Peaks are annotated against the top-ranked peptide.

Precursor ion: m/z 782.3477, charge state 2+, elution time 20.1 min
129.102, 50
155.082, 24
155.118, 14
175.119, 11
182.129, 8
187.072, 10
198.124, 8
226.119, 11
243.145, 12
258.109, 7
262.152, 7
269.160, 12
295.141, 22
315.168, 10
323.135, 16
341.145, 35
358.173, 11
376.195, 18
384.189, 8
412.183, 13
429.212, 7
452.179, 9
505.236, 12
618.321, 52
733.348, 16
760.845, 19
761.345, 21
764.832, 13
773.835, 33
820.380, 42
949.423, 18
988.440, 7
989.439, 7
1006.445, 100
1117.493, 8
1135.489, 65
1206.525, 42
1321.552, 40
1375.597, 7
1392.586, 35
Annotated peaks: 175.12 [y1 +R] | 262.15 [y2 +S] | 376.20 [y3 +N] | 505.24 [y4 +E] | 618.32 [y5 +L] | 733.35 [y6 +D] | 820.38 [y7 +S] | 949.42 [y8 +E] | 1006.45 [y9 +G] | 1135.49 [y10 +E] | 1206.53 [y11 +A] | 1321.55 [y12 +D] | 1392.59 [y13 +A] | 243.15 [b2 +(+43.01)-KA] | 358.17 [b3 +D] | 429.21 [b4 +A] | 988.44 [y9-H2O] | 226.12 [b2-NH3] | 341.15 [b3-NH3] | 412.18 [b4-NH3] | 773.84 [parent-NH3++] | 187.07 [internal-AD] | 258.11 [internal-ADA] | 989.44 [y9-H2O isotope]
Proposed sequence: (+43.01)-KADAEGESDLENSR (prob. 0.99)
Molecular formula: C60H98N20O29; Calculated monoisotopic mass: 1562.6809 Da; Share of listed intensity explained: 71%; Cleavages seen: 13 of 13; Observed mass: 1562.681 Da; Order not fixed by the main ion series: none

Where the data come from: The sample analysed here came from Homo sapiens. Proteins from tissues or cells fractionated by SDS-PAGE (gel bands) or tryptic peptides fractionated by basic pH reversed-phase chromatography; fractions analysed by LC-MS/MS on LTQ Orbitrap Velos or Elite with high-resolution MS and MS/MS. Experimental condition: clinical group: histologically normal; time: adult; material: monocytes; extract: basic reversed-phase peptide fractionation; method: basic reversed-phase fractionation, LTQ Orbitrap Elite; fraction: 18. The peptide ions were fragmented by HCD.